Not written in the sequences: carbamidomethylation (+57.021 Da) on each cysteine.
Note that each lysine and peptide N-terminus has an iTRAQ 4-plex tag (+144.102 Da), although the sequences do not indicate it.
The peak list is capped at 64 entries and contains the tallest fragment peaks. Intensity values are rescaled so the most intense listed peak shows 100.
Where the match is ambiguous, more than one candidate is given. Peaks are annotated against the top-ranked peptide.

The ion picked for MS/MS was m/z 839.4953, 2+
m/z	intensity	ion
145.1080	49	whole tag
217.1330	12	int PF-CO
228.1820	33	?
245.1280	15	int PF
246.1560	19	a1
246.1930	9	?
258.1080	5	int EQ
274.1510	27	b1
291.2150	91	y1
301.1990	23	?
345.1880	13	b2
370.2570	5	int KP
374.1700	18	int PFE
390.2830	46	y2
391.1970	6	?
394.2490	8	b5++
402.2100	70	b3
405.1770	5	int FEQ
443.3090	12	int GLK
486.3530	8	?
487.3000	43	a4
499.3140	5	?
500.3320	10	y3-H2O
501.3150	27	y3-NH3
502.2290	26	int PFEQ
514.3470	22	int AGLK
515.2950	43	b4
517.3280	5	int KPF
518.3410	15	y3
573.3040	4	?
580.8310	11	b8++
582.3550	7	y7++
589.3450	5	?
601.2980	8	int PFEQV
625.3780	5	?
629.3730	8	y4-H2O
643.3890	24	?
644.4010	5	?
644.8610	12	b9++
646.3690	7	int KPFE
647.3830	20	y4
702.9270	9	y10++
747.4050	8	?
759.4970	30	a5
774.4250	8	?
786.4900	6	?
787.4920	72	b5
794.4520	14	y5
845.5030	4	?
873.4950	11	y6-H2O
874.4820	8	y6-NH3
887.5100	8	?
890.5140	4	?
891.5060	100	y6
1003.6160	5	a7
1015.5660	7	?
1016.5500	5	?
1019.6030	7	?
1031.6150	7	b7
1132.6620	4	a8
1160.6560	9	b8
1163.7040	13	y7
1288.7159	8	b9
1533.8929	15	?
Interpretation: EAGLKPFEQVK
Probability: 99%
Mods: only the fixed ones; Formula: C69[13C]9H128N17[15N]3O20; Calculated monoisotopic mass: 1676.9827 Da; Matched intensity: 82%; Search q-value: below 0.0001; From protein: Long-chain-fatty-acid--CoA ligase 1 (Acsl1, P41216); Species: Mus musculus; Measured neutral mass: 1676.976 Da

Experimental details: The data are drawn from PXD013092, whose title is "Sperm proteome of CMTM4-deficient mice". The sample analysed here came from Mus musculus. Conditions of this sample: material: sperm; itraq mix: Cmtm4 knockout and wild type. Digestion of the proteins employed trypsin. Acquisition instrument: Q Exactive.